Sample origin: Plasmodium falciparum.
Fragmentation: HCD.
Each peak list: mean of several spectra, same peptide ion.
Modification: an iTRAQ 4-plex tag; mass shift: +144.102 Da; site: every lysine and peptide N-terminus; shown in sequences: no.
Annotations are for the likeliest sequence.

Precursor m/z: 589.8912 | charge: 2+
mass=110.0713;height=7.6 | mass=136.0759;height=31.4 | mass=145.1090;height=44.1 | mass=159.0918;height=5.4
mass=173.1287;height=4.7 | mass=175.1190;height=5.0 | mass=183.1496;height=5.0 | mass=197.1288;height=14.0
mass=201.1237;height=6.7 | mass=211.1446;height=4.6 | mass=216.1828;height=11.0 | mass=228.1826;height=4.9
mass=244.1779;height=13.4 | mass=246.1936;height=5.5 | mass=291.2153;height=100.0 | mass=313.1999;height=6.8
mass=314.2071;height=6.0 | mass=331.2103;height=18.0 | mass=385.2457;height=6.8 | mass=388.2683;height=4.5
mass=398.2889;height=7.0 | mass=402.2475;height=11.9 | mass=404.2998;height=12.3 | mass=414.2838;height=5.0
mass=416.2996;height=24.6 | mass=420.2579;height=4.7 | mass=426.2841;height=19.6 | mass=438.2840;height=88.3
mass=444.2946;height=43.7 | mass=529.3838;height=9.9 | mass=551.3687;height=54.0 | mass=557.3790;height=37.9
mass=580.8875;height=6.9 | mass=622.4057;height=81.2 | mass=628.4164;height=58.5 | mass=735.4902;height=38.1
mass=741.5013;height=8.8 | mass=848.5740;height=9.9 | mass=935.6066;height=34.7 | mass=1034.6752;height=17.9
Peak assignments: tag ion 145.1090; internal-SL-CO 173.1287; internal-SL 201.1237; a1 216.1828; b1 244.1779; y1 291.2153; b2-H2O 313.1999; internal-SLL 314.2071; b2 331.2103; internal-SLLA 385.2457; a3 416.2996; b3-H2O 426.2841; y2 438.2840; b3 444.2946; a4 529.3838; y3 551.3687; b4 557.3790; precursor-H2O 2+ 580.8875; y4 622.4057; b5 628.4164; y5 735.4902; b6 741.5013; y6 848.5740; y7 935.6066
Proposed peptide: VSLLALFK, 0.99
Modifications: only the fixed ones
Calculated monoisotopic mass: 1177.7678 Da
Backbone bonds with an ion: 7 of 7